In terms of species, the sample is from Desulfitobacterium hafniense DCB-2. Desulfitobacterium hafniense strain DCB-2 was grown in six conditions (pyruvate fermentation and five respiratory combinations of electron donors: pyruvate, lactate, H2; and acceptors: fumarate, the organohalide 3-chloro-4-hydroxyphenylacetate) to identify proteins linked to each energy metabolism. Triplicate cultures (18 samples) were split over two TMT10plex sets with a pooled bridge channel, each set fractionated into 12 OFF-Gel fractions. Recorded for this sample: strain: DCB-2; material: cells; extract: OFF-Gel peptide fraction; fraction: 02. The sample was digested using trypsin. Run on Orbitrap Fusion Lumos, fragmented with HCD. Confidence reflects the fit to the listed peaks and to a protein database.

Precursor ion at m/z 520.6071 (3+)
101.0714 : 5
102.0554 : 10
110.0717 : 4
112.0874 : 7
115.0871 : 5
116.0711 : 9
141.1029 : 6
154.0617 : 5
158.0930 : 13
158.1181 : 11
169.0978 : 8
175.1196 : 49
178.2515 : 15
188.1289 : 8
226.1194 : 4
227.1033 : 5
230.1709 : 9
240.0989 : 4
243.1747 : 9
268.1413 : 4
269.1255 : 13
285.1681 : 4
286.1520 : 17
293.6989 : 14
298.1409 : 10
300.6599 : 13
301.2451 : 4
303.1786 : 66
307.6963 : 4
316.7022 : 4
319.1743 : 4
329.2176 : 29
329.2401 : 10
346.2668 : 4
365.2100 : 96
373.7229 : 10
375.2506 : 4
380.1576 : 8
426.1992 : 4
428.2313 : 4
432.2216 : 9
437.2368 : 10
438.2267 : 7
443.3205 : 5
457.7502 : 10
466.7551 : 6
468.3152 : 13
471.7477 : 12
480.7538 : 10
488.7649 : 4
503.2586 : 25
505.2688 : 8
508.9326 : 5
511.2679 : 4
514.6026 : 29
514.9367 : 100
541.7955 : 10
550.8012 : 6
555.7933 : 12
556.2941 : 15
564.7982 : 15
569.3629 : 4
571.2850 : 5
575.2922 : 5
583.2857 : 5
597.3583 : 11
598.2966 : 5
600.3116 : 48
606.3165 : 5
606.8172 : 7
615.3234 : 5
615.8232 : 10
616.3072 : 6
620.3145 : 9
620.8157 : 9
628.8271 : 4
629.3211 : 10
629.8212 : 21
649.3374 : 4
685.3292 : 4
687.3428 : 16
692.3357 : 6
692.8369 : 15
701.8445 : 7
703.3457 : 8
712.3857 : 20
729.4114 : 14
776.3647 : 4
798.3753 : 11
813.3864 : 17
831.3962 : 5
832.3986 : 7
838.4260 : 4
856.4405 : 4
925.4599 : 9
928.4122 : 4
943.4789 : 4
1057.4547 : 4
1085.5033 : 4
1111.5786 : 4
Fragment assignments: nothing assigned
ID: unidentified